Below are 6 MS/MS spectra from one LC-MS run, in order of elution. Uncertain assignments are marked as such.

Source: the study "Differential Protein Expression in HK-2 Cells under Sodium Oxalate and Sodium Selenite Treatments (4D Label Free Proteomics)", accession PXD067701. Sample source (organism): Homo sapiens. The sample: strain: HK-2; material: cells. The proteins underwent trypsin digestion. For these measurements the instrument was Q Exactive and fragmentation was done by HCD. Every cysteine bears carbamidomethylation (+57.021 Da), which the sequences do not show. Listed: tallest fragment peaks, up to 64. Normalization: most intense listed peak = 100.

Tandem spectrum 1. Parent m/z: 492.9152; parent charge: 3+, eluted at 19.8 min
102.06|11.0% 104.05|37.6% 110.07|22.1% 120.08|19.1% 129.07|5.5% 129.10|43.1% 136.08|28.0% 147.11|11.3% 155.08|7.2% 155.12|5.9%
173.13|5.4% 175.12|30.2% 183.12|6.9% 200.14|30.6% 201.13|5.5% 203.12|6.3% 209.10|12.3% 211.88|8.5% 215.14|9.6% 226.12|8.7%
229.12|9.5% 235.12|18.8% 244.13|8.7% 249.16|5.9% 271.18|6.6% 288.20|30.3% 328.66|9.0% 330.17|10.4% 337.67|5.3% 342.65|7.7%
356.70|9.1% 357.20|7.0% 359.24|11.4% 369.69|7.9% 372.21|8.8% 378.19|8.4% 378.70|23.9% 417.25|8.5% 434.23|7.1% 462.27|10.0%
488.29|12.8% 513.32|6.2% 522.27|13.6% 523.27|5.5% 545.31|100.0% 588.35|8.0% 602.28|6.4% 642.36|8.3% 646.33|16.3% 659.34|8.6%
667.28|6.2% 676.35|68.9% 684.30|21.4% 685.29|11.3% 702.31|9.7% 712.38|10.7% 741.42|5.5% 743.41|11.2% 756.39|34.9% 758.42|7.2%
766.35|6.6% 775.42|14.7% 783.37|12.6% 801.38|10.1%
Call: DKEGNGTVMGAEIR
Assignment confidence: near certain, 98%
Molecular formula: C59H101N19O23S
Precursor mass error: +13.5 ppm
Explained intensity: 45%
Interpreted peaks: 545.31 y(5), 676.35 y(6), 104.05 imm M, 288.20 y(2), 175.12 y(1), 684.30 b(7)-H2O, 775.42 y(7), 488.29 y(4), 783.37 b(8)-H2O, 685.29 b(7)-NH3, 102.06 imm E, 330.17 y(6)-NH3++, 801.38 b(8), 702.31 b(7), 226.12 b(2)-H2O, 244.13 b(2), 417.25 y(3), 342.65 b(7)-H2O++, 271.18 y(2)-NH3

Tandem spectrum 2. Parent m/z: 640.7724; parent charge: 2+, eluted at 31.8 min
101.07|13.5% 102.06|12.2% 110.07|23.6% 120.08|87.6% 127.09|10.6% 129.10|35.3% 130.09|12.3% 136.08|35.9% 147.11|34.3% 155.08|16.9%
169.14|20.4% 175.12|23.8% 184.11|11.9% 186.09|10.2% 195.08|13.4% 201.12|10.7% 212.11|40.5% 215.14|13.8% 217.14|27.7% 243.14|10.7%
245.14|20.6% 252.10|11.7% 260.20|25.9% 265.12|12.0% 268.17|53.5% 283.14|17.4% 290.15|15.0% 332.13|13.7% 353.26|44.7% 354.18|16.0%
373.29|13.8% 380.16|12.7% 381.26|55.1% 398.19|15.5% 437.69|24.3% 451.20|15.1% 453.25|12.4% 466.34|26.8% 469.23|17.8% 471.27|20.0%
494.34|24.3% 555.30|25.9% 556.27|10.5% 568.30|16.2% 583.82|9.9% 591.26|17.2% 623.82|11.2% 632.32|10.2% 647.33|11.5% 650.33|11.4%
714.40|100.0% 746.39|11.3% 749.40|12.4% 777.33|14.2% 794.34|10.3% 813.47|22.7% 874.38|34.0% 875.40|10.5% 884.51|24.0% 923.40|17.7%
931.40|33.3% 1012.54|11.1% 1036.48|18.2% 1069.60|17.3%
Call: DSFGPGEWDDR
Assignment confidence: near certain, 99%
Molecular formula: C55H73N15O21
Precursor mass error: +15.4 ppm
Explained intensity: 21%
Interpreted peaks: 120.08 imm F, 874.38 y(7), 931.40 y(8), 437.69 y(7)++, 175.12 y(1), 591.26 y(4), 290.15 y(2), 777.33 y(6), 332.13 b(3)-H2O, 380.16 y(6)-H2O++, 102.06 imm E

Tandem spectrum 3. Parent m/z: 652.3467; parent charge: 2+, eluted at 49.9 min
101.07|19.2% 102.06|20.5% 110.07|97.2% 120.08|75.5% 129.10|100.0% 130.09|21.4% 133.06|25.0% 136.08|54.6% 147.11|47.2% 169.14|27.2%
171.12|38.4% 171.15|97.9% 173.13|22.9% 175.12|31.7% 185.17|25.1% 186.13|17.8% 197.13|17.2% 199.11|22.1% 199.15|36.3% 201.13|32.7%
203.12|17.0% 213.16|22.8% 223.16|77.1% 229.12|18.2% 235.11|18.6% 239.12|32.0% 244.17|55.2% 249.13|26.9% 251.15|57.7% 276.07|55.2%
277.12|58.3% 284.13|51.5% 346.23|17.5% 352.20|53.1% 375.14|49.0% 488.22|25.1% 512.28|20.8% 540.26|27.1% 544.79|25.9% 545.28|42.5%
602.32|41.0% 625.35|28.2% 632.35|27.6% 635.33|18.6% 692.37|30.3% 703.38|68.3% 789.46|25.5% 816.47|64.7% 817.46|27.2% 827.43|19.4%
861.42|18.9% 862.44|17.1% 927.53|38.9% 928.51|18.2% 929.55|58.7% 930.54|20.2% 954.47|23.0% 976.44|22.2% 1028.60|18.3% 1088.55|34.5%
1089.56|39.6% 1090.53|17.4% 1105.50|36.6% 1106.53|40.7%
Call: DCVLLATDVAAR
Assignment confidence: very likely, 85%
Molecular formula: C54H94N16O19S
Precursor mass error: +14.3 ppm
Explained intensity: 16%
Interpreted peaks: 703.38 y(7), 816.47 y(8), 929.55 y(9), 276.07 b(2), 375.14 b(3), 175.12 y(1), 632.35 y(6), 488.22 b(4)

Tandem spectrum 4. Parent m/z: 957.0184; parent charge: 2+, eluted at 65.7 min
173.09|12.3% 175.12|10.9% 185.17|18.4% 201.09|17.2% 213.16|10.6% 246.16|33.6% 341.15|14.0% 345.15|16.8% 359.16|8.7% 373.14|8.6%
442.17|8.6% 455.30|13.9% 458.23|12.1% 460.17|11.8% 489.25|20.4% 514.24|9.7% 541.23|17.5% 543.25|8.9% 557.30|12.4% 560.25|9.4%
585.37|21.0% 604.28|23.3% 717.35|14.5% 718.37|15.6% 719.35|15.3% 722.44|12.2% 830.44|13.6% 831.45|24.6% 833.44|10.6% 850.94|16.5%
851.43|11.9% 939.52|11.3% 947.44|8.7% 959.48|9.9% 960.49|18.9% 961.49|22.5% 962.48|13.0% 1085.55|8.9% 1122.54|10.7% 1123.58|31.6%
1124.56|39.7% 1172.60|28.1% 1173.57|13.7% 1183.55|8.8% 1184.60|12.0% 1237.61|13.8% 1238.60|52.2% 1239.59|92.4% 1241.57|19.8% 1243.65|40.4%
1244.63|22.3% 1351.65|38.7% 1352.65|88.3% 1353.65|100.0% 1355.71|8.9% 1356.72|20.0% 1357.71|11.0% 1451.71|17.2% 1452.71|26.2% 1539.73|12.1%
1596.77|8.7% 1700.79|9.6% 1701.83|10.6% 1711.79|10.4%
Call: LVTGGEIASTFDHPELVK
Assignment confidence: very likely, 90%
Molecular formula: C86H137N21O28
Precursor mass error: +14.7 ppm
Explained intensity: 16%
Interpreted peaks: 1243.65 y(11), 1172.60 y(10), 585.37 y(5), 1356.72 y(12), 185.17 a(2), 850.94 y(16)++, 1173.57 b(12)-H2O, 557.30 b(6), 722.44 y(6), 213.16 b(2), 1085.55 y(9)

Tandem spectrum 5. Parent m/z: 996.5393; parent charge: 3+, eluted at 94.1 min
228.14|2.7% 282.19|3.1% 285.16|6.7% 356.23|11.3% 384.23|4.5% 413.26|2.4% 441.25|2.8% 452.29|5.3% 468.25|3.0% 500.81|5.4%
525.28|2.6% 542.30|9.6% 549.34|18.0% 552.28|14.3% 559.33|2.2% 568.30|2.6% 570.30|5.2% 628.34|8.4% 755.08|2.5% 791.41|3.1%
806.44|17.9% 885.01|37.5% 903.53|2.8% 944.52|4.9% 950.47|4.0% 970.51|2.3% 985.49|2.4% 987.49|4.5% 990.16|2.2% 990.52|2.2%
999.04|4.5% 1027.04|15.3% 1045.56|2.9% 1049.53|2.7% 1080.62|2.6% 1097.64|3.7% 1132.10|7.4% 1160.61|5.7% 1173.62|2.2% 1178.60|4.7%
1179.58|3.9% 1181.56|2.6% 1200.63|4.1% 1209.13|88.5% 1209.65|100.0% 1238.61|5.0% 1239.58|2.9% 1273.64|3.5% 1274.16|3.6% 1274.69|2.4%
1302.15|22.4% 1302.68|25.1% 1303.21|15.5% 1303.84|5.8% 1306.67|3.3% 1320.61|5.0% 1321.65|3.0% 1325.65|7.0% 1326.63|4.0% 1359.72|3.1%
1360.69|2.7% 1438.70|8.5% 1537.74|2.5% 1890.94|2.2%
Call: GGLGVGEPGPLGGGGSGGPQ(+0.98)MGLPPPPPALRPR
Assignment confidence: likely, 75%
Interpreted peaks: 1209.65 y(26)++, 1302.68 y(28)++, 549.34 y(10)++, 552.28 b(7)-H2O, 356.23 a(5), 542.30 a(7), 285.16 b(4), 500.81 y(9)++, 452.29 y(8)++, 570.30 b(7), 384.23 b(5), 999.04 y(21)++, 1200.63 y(26)-H2O++, 1097.64 y(10), 1274.16 y(27)++, 1306.67 b(17), 282.19 PAL internal, 441.25 b(6), 228.14 b(3), 1080.62 y(10)-NH3, 413.26 a(6), 970.51 y(20)++, 990.52 precursor-H2O+++, 1890.94 b(23)

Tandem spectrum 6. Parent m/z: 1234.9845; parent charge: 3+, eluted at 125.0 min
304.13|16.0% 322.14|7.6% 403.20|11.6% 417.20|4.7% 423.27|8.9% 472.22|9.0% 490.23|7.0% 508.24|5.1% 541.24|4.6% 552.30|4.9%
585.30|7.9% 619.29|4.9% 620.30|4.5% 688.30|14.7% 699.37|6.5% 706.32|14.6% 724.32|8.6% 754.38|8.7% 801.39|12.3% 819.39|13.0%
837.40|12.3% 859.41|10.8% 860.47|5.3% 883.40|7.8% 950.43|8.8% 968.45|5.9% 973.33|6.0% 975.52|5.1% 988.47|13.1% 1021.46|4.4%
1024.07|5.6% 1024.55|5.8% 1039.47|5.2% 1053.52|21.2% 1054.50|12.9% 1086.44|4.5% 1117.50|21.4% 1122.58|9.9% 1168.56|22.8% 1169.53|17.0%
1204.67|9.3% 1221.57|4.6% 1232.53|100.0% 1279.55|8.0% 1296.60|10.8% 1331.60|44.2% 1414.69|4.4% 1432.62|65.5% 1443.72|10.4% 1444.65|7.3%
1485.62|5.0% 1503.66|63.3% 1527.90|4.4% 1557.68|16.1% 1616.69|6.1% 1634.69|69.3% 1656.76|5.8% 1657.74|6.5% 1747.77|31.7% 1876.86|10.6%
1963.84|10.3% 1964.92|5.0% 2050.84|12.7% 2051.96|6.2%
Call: LNKPFLFDTKPLIVQYEVNFQN(+0.98)GIECGGAYVK
Assignment confidence: very likely, 85%
Molecular formula: C172H260N40O49S
Precursor mass error: +13.9 ppm
Explained intensity: 11%
Interpreted peaks: 1053.52 y(10), 1557.68 y(14), 1296.60 y(12), 1204.67 b(10), 1279.55 y(12)-NH3, 883.40 y(8), 490.23 y(9)-NH3++, 1656.76 y(15), 1024.07 b(17)++, 975.52 b(8), 1527.90 b(13)